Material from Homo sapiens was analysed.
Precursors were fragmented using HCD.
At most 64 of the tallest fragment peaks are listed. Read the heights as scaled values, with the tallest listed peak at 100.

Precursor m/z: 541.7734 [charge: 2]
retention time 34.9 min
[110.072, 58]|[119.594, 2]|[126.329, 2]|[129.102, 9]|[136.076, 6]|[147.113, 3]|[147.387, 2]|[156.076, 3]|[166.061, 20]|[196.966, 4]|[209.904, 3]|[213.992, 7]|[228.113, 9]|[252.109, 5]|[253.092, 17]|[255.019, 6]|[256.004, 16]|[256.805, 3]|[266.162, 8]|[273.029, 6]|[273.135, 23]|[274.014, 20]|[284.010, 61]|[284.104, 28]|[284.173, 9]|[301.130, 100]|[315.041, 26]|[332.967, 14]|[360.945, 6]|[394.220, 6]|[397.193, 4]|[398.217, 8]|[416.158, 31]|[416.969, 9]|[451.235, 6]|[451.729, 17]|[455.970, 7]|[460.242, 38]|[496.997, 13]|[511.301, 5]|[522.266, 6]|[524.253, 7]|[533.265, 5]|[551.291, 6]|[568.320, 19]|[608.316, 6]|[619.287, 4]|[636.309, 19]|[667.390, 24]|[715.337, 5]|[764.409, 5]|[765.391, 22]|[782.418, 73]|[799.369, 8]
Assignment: YHDVGLNHK (99%)
Elemental formula: C48H71N15O14
Calculated mass: 1081.5305 Da
Precursor mass error: +1.6 ppm
Intensity explained: 61%
Bonds covered: 8 of 8
Labelled peaks: 110.072 imm H, 129.102 y1-H2O, 136.076 imm Y, 147.113 y1, 252.109 internal NH, 253.092 internal HD, 266.162 y2-H2O, 273.135 a2, 284.173 y2, 301.130 b2, 398.217 y3, 416.158 b3, 451.235 y8-H2O^2, 451.729 y8-NH3^2, 460.242 y8^2, 511.301 y4, 533.265 p-NH3^2, 551.291 y5-NH3, 568.320 y5, 667.390 y6, 764.409 y7-H2O, 765.391 y7-NH3, 782.418 y7, 799.369 b7